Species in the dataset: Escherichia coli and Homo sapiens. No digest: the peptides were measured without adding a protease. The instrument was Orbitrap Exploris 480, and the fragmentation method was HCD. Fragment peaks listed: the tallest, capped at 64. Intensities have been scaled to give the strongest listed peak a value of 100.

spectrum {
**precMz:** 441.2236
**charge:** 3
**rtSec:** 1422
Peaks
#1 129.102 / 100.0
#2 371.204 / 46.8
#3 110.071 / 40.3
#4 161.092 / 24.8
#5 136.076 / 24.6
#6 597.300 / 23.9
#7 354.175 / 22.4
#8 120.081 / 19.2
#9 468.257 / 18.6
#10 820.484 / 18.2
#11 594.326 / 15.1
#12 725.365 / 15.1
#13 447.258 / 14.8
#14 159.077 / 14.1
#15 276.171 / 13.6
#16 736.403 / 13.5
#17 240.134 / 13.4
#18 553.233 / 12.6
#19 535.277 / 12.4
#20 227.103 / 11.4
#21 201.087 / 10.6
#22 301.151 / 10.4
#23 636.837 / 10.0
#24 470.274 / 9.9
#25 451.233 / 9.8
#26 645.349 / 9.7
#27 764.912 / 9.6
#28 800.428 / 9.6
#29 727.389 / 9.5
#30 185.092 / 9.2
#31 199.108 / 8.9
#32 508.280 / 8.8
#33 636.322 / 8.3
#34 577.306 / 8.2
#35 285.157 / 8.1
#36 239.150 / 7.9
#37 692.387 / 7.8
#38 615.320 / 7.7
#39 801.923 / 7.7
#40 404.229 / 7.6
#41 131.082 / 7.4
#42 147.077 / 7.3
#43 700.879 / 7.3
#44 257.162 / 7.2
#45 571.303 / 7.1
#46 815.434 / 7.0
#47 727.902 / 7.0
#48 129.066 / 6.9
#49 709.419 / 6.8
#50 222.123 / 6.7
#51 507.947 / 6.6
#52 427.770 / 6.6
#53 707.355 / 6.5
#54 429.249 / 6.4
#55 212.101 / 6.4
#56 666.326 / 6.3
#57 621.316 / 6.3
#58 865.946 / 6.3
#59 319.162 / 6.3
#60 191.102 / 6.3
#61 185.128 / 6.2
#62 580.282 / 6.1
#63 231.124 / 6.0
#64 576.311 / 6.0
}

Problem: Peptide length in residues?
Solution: The peptide is 11 residues long.

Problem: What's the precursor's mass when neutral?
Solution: M = (m/z − 1.00728) × 3 = 1320.649 Da.

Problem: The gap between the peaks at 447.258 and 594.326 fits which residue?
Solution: Difference 147.068, in line with phenylalanine (F) (residue mass 147.068).

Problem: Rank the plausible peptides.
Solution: KQNPEMFKQTA (0.99)

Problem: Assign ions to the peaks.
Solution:
| m/z | ion |
|---|---|
| 120.08 | b2-H2O^2 |
| 191.10 | y2 |
| 239.15 | b2-H2O |
| 240.13 | b2-NH3 |
| 257.16 | b2 |
| 301.15 | y3-H2O |
| 319.16 | y3 |
| 354.18 | b3-NH3 |
| 371.20 | b3 |
| 404.23 | int FKQ |
| 429.25 | y4-H2O |
| 447.26 | y4 |
| 451.23 | b4-NH3 |
| 468.26 | b4 |
| 576.31 | y5-H2O |
| 594.33 | y5 |
| 597.30 | b5 |
| 707.36 | y6-H2O |
| 725.37 | y6 |